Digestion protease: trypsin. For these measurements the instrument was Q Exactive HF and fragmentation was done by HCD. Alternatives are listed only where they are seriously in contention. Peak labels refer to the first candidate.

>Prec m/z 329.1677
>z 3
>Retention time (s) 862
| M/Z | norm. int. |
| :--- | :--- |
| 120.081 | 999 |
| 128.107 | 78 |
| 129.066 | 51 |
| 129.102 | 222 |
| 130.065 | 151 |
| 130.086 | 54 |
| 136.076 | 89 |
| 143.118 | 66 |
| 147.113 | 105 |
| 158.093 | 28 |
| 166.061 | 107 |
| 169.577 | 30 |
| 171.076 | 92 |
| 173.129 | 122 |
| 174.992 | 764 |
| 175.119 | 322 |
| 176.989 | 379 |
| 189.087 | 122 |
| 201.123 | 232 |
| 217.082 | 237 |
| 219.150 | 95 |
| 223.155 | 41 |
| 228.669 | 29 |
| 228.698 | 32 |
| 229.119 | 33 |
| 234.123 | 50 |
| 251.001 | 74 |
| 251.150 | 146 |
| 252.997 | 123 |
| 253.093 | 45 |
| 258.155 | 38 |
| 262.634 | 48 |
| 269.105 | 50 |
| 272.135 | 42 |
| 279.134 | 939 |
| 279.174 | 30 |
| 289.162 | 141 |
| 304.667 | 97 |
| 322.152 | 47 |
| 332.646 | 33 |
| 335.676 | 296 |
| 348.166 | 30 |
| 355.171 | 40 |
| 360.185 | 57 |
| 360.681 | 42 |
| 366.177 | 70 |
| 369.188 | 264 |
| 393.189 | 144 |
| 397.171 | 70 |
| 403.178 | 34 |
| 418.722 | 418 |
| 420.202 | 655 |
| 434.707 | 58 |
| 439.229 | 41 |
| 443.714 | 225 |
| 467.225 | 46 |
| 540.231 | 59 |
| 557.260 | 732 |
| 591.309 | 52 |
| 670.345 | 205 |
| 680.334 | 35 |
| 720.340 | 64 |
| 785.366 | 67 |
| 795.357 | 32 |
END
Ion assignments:
- 158.09: y1-NH3
- 173.13: a2
- 175.12: y1
- 189.09: internal TD-CO
- 201.12: b2
- 217.08: internal TD
- 223.16: internal IH-CO
- 229.12: internal DI
- 251.15: internal IH
- 269.11: internal HM
- 272.14: y2-NH3
- 279.13: y4++
- 289.16: y2
- 335.68: y5++
- 366.18: internal DIH
- 393.19: y6++
- 403.18: y3-NH3
- 420.20: y3
- 434.71: y7-H2O++
- 443.71: y7++
- 467.23: internal TDIH
- 540.23: y4-NH3
- 557.26: y4
- 670.35: y5
- 785.37: y6
Candidate: VTDIHMNR
Estimated probability: 0.99
Modifications: none
Chemical formula: C40H68N14O13S
Share of listed intensity explained: 50%
Backbone bonds with an ion: 7 of 7
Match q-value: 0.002
Measured neutral mass: 984.481 Da
Order not shown by the fragments: none